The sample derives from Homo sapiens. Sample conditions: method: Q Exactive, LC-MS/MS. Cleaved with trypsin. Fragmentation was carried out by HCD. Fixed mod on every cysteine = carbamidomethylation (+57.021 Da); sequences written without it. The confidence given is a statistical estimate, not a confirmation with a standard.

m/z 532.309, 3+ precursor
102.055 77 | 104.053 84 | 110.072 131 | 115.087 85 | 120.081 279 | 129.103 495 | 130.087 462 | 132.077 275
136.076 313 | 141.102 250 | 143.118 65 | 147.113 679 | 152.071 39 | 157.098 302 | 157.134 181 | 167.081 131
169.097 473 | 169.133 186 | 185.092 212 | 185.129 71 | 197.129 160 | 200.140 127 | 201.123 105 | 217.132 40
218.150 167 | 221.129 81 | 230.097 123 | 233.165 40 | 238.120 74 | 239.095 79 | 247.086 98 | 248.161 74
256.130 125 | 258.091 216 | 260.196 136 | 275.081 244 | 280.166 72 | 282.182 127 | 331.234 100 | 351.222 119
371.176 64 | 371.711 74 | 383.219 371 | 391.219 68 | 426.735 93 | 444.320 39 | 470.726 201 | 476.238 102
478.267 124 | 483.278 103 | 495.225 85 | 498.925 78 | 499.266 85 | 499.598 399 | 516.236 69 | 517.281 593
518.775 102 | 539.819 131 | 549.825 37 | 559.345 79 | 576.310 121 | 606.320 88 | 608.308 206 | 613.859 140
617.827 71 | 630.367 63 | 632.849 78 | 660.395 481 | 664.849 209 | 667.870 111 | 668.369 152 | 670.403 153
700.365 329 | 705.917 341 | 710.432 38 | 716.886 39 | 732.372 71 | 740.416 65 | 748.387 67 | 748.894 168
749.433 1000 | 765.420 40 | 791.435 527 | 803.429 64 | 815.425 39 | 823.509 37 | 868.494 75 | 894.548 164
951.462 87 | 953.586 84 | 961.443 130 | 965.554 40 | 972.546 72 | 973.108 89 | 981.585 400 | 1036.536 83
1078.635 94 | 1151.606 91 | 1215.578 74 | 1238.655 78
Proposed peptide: PSAIQQRAIIPCIK [50%]; or PSAIQQRAILPCIK [50%]
The sequence fits with Ile and with Leu.
Precursor neutral mass: 1593.905 Da
Identified fragments (top candidate):
147.11 → y1
260.20 → y2
517.28 → y4
630.37 → y5
549.83 → y9^2
613.86 → y10^2
670.40 → y11^2
705.92 → y12^2
749.43 → y13^2
185.09 → b2
256.13 → b3
391.22 → b7^2
426.74 → b8^2
965.55 → b9
483.28 → b9^2
1078.64 → b10
539.82 → b10^2
668.37 → b12^2
129.10 → y1-18
130.09 → y1-17
740.42 → y13-18^2
167.08 → b2-18
238.12 → b3-18
608.31 → b6-17
157.10 → a2
371.18 → internal IPC